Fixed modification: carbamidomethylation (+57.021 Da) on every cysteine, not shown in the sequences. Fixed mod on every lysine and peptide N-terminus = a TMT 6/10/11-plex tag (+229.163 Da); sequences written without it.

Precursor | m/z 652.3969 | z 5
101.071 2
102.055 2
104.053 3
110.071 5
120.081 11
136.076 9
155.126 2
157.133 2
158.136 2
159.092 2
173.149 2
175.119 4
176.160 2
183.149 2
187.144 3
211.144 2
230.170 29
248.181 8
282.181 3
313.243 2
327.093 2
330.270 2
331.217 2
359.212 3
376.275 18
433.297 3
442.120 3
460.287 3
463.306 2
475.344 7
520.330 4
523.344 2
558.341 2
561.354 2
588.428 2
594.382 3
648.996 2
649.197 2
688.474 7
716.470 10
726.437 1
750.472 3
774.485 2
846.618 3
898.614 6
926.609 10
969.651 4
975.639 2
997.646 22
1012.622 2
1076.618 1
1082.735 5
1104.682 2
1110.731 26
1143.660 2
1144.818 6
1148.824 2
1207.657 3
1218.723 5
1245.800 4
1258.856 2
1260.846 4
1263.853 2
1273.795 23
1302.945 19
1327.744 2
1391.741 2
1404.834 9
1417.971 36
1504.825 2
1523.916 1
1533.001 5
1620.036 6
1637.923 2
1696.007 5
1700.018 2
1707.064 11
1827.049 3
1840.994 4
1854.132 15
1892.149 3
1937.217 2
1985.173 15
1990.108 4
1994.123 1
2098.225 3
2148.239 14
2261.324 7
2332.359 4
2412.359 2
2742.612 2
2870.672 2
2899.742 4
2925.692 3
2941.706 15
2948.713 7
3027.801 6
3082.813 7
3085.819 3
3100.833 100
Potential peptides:
  EKPLALYMFSSN[Deamidated]DKVIKK	98%
Mods: deamidation on N12; Molecular formula: C137[13C]20H258N27[15N]5O38S; Precursor error: -0.1 ppm; Matched intensity: 55%; Backbone bonds with an ion: 14 of 17; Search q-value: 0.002; Source protein: Aldehyde dehydrogenase, dimeric NADP-preferring (ALDH3A1, P30838); Protein positions: 359-376; Organism: Homo sapiens
Annotated peaks: 1417.97 = y(6)+; 230.17 = cleaved tag; 1110.73 = b(6)+; 1273.80 = b(7)+; 997.65 = b(5)+; 1302.95 = y(5)+; 376.28 = y(1)+; 1854.13 = y(10)+; 1985.17 = y(11)+; 2148.24 = y(12)+; 120.08 = Imm-F; 1707.06 = y(9)+; 926.61 = b(4)+; 716.47 = b(2)+; 1404.83 = b(8)+; 136.08 = Imm-Y; 688.47 = a(2)+; 2261.32 = y(13)+; 1620.04 = y(8)+; 898.61 = a(4)+; 1533.00 = y(7)+; 1082.74 = a(6)+; 2332.36 = y(14)+; 969.65 = a(5)+; 1840.99 = b(12)+; 1245.80 = a(7)+; 2899.74 = y(17)+; 359.21 = b(1)+; 282.18 = internal PLA; 846.62 = y(3)+; 104.05 = Imm-M; 211.14 = internal PL; 183.15 = internal PL-CO; 102.06 = Imm-E; 331.22 = a(1)+; 2412.36 = b(15)+; 649.00 = precursor-NH3^5; 649.20 = precursor-NH3^5 isotope

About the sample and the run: The material is from Homo sapiens. Recorded for this sample: material: esophageal biopsy; multiplexed: Barrett's esophagus, paired adjacent normal and non-Barrett's control biopsies. Protein digestion was performed with trypsin. The mass spectrometer used for acquisition was Q Exactive HF-X. Processing: isotope clusters collapsed and converted to charge 1; other peaks left as measured.